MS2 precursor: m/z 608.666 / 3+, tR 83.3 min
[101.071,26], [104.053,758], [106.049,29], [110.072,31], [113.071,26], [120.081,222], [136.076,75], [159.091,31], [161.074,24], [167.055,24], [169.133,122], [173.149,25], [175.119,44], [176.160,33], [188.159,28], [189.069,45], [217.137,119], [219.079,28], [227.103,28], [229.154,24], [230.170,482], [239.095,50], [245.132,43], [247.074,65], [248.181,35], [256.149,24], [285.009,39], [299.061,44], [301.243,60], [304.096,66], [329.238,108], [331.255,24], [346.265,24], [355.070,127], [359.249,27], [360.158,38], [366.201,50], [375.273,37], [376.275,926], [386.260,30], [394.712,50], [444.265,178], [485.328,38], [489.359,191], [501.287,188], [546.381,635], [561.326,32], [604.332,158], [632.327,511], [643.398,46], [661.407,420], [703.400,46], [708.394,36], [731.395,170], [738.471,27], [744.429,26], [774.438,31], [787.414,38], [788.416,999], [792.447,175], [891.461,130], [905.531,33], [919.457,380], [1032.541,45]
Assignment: (+229.16)-VDGMVGMLMDGLK(+229.16)
Chance of being right: 99%
Other candidates: none close
Modified residues: a TMT 6/10/11-plex tag on the N-terminus and a TMT 6/10/11-plex tag on K13
Chemical formula: C73[13C]8H140N16[15N]2O22S3
Monoisotopic mass: 1822.9761 Da
Share of listed intensity explained: 83%
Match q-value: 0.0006
Neutral mass: 1822.976 Da
Residues the ladder does not order: none
Fragment annotation:
788.416  b6
376.275  y1
104.053  immonium M
546.381  y3
632.327  b4
230.170  intact tag
661.407  y4
919.457  b7
489.359  y2
501.287  b3
444.265  b2
792.447  y5
731.395  b5
604.332  a4
891.461  a7
217.137  internal ML-CO
329.238  b1
304.096  internal DGM
247.074  internal MD
301.243  a1
703.400  a5
643.398  y4-H2O
1032.541  b8
189.069  internal GM
245.132  internal ML
360.158  internal LMD
905.531  y6
774.438  y5-H2O
219.079  internal MD-CO
359.249  y1-NH3
161.074  internal GM-CO

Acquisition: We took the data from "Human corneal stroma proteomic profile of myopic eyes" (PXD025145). Taxonomy: Homo sapiens. Digestion: trypsin. Fragmentation was carried out by HCD, with Q Exactive as the instrument.